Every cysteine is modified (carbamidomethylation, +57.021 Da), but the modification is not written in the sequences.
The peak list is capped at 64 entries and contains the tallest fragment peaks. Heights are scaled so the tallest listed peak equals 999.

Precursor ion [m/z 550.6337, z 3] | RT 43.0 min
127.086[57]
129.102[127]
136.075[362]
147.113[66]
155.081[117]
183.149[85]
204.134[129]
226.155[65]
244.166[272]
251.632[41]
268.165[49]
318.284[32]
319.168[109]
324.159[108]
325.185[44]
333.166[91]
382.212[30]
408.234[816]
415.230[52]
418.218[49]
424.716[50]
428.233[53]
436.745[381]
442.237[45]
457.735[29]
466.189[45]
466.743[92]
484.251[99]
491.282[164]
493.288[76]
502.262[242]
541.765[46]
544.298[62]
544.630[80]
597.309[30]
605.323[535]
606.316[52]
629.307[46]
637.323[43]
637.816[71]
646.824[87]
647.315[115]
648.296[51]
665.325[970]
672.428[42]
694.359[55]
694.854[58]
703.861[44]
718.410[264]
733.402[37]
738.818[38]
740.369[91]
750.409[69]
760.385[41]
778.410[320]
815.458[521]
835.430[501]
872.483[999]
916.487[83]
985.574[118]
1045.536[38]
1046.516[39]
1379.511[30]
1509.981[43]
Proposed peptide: KASQSYIGPINSSIGK, near certain
Elemental formula: C72H120N20O24
Precursor error: +0.5 ppm
Intensity explained: 81%
Bond coverage: 10 of 15
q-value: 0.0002
Protein's organism: Schizosaccharomyces pombe
Precursor neutral mass: 1648.879 Da
Peak labels: int. GP-CO at 127.086 | y1-H2O at 129.102 | Imm-Y at 136.075 | y1 at 147.113 | int. GP at 155.081 | y2 at 204.134 | b5++ at 251.632 | int. IGP at 268.165 | b6-H2O++ at 324.159 | int. PIN at 325.185 | b6++ at 333.166 | y8++ at 408.234 | b4 at 415.230 | b8++ at 418.218 | y9-NH3++ at 428.233 | y9++ at 436.745 | b9-H2O++ at 457.735 | b9++ at 466.743 | b5-H2O at 484.251 | y5 at 491.282 | y10++ at 493.288 | b5 at 502.262 | precursor-H2O+++ at 544.630 | y6 at 605.323 | b6-H2O at 647.315 | b6-NH3 at 648.296 | b6 at 665.325 | y7 at 718.410 | a7 at 750.409 | b7 at 778.410 | y8 at 815.458 | b8 at 835.430 | y9 at 872.483 | y10 at 985.574

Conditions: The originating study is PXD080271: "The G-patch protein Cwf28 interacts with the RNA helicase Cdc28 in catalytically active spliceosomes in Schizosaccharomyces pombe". The material is from Schizosaccharomyces pombe. Sample conditions: strain: h- cwf28-TAP::KanMX4; genotype: Cwf28 C-terminally TAP-tagged; material: tandem affinity purification eluate from cells; treatment: bait: Cwf28-TAP; medium: YE + 5S, 32 °C; extract: tandem affinity purification, tryptic digest. The peptides come from proteins digested with trypsin. Acquisition details: instrument LTQ Orbitrap Elite, fragmentation HCD.